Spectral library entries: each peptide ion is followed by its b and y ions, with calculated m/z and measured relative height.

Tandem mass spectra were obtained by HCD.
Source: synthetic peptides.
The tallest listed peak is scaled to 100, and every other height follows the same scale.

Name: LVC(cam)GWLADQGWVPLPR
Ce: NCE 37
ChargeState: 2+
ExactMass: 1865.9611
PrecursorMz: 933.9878
175.12 = 11.3 (y1)
213.16 = 11.7 (b2)
272.17 = 38.5 (y2)
373.19 = 6.7 (b3)
385.26 = 4.6 (y3)
430.21 = 5.2 (b4)
482.31 = 100.0 (y4)
581.38 = 28.3 (y5)
616.29 = 5.4 (b5)
729.38 = 3.8 (b6)
767.46 = 7.2 (y6)
824.48 = 23.3 (y7)
952.54 = 64.4 (y8)
1067.56 = 31.2 (y9)
1138.60 = 59.5 (y10)
1251.68 = 41.1 (y11)
1437.76 = 8.9 (y12)
1494.79 = 18.3 (y13)
1654.82 = 6.6 (y14)
$$$$

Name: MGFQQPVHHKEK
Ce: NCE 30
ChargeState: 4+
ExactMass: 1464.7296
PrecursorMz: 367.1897
147.11 = 26.8 (y1)
189.07 = 19.1 (b2)
271.16 = 8.4 (y4(2+))
276.16 = 9.2 (y2)
292.17 = 7.0 (y7(3+))
336.14 = 38.9 (b3)
339.69 = 44.0 (y5(2+))
389.22 = 23.0 (y6(2+))
404.25 = 26.1 (y3)
437.75 = 82.5 (y7(2+))
464.20 = 25.2 (b4)
501.78 = 100.0 (y8(2+))
541.31 = 60.8 (y4)
678.37 = 47.5 (y5)
777.44 = 9.1 (y6)
874.49 = 12.3 (y7)
$$$$

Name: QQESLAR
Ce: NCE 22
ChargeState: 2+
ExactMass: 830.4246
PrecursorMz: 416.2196
175.12 = 24.6 (y1)
246.16 = 81.0 (y2)
257.12 = 8.3 (b2)
359.24 = 18.3 (y3)
446.27 = 66.0 (y4)
575.31 = 100.0 (y5)
703.37 = 6.3 (y6)
$$$$

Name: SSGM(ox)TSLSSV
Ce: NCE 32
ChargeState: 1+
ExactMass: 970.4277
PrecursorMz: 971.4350
118.09 = 2.7 (y1)
175.07 = 16.4 (b2)
205.12 = 12.6 (y2)
232.09 = 42.9 (b3)
292.15 = 22.7 (y3)
379.13 = 100.0 (b4)
405.23 = 6.9 (y4)
480.18 = 52.8 (b5)
492.27 = 5.3 (y5)
567.21 = 44.3 (b6)
680.29 = 38.2 (b7)
767.32 = 13.8 (b8)
797.37 = 2.7 (y8)
854.36 = 4.9 (b9)
$$$$

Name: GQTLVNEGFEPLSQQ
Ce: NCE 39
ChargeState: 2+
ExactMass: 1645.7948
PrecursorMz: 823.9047
147.08 = 100.0 (y1)
186.09 = 40.9 (b2)
275.14 = 13.4 (y2)
287.14 = 45.5 (b3)
362.17 = 16.2 (y3)
400.22 = 6.1 (b4)
572.30 = 48.4 (y5)
$$$$

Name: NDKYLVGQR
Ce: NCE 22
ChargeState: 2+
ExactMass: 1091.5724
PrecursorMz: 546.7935
175.12 = 7.8 (y1)
230.08 = 15.6 (b2)
303.18 = 4.0 (y2)
358.17 = 28.9 (b3)
360.20 = 52.4 (y3)
432.26 = 100.0 (y7(2+))
459.27 = 39.6 (y4)
489.77 = 35.8 (y8(2+))
521.24 = 34.7 (b4)
572.35 = 76.8 (y5)
634.32 = 20.0 (b5)
733.39 = 19.5 (b6)
735.41 = 98.3 (y6)
790.41 = 1.8 (b7)
863.51 = 11.8 (y7)
918.47 = 2.7 (b8)
$$$$

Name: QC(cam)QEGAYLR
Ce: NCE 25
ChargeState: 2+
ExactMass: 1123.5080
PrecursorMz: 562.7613
175.12 = 15.8 (y1)
288.20 = 25.1 (y2)
289.10 = 23.1 (b2)
417.16 = 1.9 (b3)
418.72 = 16.3 (y7(2+))
451.27 = 50.4 (y3)
498.73 = 12.8 (y8(2+))
522.30 = 17.0 (y4)
546.20 = 1.5 (b4)
579.32 = 100.0 (y5)
674.26 = 1.3 (b6)
708.37 = 54.2 (y6)
836.43 = 50.6 (y7)
996.46 = 5.9 (y8)
$$$$